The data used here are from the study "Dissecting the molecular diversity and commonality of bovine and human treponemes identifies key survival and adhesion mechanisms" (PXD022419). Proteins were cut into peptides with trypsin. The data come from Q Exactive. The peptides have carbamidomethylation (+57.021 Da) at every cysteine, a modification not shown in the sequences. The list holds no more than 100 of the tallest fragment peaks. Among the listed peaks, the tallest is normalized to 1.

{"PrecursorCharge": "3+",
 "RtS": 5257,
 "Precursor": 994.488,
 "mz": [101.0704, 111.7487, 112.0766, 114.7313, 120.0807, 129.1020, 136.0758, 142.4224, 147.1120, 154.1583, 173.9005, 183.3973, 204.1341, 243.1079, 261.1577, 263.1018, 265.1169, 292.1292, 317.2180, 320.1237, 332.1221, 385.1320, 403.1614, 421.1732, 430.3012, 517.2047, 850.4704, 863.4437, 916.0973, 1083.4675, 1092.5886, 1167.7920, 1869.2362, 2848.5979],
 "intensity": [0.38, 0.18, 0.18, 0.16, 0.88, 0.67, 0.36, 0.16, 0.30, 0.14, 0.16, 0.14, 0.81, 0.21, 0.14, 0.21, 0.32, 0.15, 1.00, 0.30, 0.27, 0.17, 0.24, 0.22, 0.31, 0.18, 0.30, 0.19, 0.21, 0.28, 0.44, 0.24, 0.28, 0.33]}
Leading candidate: EYQNYKQEFDSAISSVLETGDFILGK (strong, 90%)
Formula: C134H201N31O46 | Theoretical neutral mass: 2980.4342 Da | Share of listed intensity explained: 73% | Bonds covered: 8 of 25 | Measured neutral mass: 2980.442 Da | Residues the ladder does not order: E1-Q3, N4-E8, F9-V16, L17-E18, T19-F22
Interpreted peaks: immonium Q at 101.0704, immonium F at 120.0807, y1-H2O at 129.1020, immonium Y at 136.0758, y1 at 147.1120, y2 at 204.1341, int. QN at 243.1079, int. FI at 261.1577, int. FD at 263.1018, a2 at 265.1169, int. YQ at 292.1292, y3 at 317.2180, int. GDF at 320.1237, b3-H2O at 403.1614, b3 at 421.1732, y4 at 430.3012, b4-H2O at 517.2047, y8 at 850.4704, b8 at 1083.4675, y10 at 1092.5886